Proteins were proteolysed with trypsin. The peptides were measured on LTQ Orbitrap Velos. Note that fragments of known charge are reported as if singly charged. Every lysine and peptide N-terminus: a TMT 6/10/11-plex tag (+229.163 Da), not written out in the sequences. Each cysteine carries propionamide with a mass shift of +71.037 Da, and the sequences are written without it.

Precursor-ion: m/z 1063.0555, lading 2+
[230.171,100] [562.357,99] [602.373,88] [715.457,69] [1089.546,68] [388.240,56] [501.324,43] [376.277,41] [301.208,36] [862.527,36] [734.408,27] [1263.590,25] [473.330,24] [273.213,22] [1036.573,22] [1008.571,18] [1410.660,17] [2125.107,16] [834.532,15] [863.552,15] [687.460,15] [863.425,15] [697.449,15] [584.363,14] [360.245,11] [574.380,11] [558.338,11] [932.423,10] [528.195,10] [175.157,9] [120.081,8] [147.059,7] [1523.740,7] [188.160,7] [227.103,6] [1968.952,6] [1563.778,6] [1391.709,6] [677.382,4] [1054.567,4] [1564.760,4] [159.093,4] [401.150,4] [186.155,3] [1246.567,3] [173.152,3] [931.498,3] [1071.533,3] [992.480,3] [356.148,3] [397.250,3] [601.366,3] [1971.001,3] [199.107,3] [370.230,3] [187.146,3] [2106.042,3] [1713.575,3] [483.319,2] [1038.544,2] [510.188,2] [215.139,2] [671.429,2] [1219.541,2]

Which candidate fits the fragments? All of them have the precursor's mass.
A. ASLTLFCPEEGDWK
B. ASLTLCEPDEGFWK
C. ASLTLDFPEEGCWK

A

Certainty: 0.99
Fragment matches: {"immonium F": 120.08, "immonium W": 159.09, "int LT-CO": 187.15, "int PE-CO": 199.11, "int LT": 215.14, "int PE": 227.10, "cleaved tag": 230.17, "a1": 273.21, "b1": 301.21, "int PEE": 356.15, "a2": 360.25, "b2-H2O": 370.23, "y1": 376.28, "b2": 388.24, "int CPE": 401.15, "a3": 473.33, "b3-H2O": 483.32, "b3": 501.32, "int PEEGD": 528.20, "y2": 562.36, "a4": 574.38, "b4-H2O": 584.36, "b4": 602.37, "y3": 677.38, "a5": 687.46, "b5-H2O": 697.45, "b5": 715.46, "y4": 734.41, "a6": 834.53, "b6": 862.53, "a7": 1008.57, "b7": 1036.57, "y7-H2O": 1071.53, "y7": 1089.55, "y8-NH3": 1246.57, "y8": 1263.59, "b10": 1391.71, "y9": 1410.66, "y10": 1523.74, "p": 2125.11}